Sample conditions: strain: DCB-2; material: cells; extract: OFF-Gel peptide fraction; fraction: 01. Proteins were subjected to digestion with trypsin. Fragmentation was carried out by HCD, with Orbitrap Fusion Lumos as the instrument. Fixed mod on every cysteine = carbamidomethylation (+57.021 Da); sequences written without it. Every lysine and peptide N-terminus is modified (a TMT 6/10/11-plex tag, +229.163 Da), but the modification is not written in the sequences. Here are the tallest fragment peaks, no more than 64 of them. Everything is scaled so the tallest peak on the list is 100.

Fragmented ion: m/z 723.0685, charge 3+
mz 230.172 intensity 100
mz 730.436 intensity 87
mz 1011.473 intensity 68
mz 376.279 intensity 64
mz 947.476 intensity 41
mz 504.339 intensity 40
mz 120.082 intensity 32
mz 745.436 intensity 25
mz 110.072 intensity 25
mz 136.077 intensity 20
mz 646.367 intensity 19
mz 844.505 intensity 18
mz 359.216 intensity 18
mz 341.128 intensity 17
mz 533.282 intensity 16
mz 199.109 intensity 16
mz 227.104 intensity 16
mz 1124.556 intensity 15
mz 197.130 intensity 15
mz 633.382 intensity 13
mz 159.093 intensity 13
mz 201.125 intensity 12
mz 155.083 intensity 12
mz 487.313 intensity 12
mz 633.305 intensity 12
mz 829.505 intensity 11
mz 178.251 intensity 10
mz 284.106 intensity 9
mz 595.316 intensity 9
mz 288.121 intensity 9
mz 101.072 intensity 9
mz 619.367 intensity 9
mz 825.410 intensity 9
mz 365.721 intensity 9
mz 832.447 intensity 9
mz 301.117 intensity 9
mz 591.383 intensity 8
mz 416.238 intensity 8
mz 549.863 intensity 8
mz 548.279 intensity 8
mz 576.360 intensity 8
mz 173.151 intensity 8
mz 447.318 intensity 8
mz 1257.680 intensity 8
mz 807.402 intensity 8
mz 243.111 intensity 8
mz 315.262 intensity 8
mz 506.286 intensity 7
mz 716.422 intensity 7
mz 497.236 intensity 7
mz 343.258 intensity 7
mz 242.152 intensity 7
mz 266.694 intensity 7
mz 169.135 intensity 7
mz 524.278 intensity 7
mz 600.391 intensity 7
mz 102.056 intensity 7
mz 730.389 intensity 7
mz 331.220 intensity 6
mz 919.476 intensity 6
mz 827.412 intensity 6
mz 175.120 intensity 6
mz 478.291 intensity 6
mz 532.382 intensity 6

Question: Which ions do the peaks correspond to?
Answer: 376.279 (y1), 504.339 (y2), 633.382 (y3), 730.436 (y4), 365.721 (y4 2+), 829.505 (y5), 524.278 (b2), 595.316 (b3), 825.410 (b5), 1011.473 (b7), 1124.556 (b8), 487.313 (y2-NH3), 807.402 (b5-H2O), 832.447 (b6-CH4SO), 947.476 (b7-CH4SO), 288.121 (int. TAD), 101.072 (Q immonium), 102.056 (E immonium), 120.082 (F immonium), 230.172 (cleaved tag)

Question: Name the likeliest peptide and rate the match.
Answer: FM(+15.99)AETADILTVPEQK
P(correct): 99%